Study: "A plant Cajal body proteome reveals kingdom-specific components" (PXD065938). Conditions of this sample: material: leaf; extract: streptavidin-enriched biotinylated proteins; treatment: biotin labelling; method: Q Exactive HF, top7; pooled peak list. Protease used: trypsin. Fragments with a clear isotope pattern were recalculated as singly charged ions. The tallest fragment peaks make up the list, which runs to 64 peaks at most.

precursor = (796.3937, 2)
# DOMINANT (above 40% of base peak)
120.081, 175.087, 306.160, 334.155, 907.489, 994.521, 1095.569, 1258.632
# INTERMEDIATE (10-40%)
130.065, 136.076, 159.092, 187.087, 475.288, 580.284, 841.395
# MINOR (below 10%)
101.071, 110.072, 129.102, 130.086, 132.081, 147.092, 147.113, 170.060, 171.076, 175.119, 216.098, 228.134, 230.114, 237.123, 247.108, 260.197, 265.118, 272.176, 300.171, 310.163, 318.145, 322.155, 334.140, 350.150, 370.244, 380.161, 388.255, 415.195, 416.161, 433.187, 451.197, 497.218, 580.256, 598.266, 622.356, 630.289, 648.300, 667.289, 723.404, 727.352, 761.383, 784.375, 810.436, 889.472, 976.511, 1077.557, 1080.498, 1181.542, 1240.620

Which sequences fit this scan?
FWYTSPSTFSQLK - 0.99

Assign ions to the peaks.
334.16 b2, 907.49 y8, 306.16 a2, 1258.63 y11, 1095.57 y10, 120.08 immonium F, 994.52 y9, 136.08 immonium Y, 159.09 immonium W, 475.29 y4, 497.22 b3, 147.11 y1, 622.36 y5, 1240.62 y11-H2O, 129.10 y1-H2O, 723.40 y6, 265.12 internal YT, 322.16 internal WY-CO, 810.44 y7, 889.47 y8-H2O, 433.19 internal WYT-H2O, 247.11 internal YT-H2O, 260.20 y2, 598.27 b4, 451.20 internal WYT, 648.30 internal PSTFSQ, 350.15 internal WY, 667.29 b5-H2O, 130.09 y1-NH3, 580.26 b4-H2O, 101.07 immonium Q, 216.10 internal SQ, 1077.56 y10-H2O, 388.26 y3, 237.12 internal YT-CO, 976.51 y9-H2O, 370.24 y3-H2O

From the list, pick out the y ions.
y1, y2, y3, y4, y5, y6, y7, y8, y9, y10 and y11.